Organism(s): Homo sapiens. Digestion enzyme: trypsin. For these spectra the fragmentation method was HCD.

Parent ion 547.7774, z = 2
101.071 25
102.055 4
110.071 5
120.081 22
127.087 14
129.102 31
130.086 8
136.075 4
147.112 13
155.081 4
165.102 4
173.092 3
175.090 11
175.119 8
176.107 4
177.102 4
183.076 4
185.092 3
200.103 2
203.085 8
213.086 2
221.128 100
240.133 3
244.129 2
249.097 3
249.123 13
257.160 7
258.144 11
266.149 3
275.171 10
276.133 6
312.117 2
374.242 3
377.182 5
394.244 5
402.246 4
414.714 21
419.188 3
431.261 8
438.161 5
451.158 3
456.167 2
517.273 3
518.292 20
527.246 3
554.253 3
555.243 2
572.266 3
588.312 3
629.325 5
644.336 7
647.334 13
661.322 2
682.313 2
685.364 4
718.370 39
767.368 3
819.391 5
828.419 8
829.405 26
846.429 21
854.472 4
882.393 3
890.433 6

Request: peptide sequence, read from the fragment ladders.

The precursor at m/z 547.7774, charge 2+, has a neutral mass of 1093.540 Da.

y series, read from the C-terminus, beginning at water plus a proton (19.018):
y1 147.112: +128.094 = K
y2 275.171: +128.059 = Q
y3 374.242: +99.071 = V
y4 431.261: +57.019 = G
y5 518.292: +87.031 = S
y6 647.334: +129.042 = E
y7 718.370: +71.036 = A
y8 846.429: +128.059 = Q
From the end of the y ladder to the whole peptide (MH+): 248.12 = possibly F + T (order not shown)

Start at 1.007 (a proton) and follow the b series from the N-terminus:
b2 249.123: +248.116 = possibly F + T (order not shown)
b3 377.182: +128.059 = Q

The steps fix [248.116 Da]QAESGVQK, where a mass stands for residues that they leave open.

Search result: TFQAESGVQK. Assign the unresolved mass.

TF accounts for the 248.116 gap (calc. 248.116).
Calculated mass 1093.540 Da; observed 1093.540 Da.

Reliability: 99%
What each peak is:
101.071 → imm. Q
102.055 → imm. E
120.081 → imm. F
129.102 → y1-18
130.086 → y1-17
147.112 → y1
200.103 → internal QA
221.128 → a2
244.129 → internal SGV
249.123 → b2
257.160 → y2-18
258.144 → y2-17
275.171 → y2
276.133 → internal FQ
374.242 → y3
377.182 → b3
414.714 → y8-18^2
431.261 → y4
518.292 → y5
629.325 → y6-18
647.334 → y6
718.370 → y7
828.419 → y8-18
829.405 → y8-17
846.429 → y8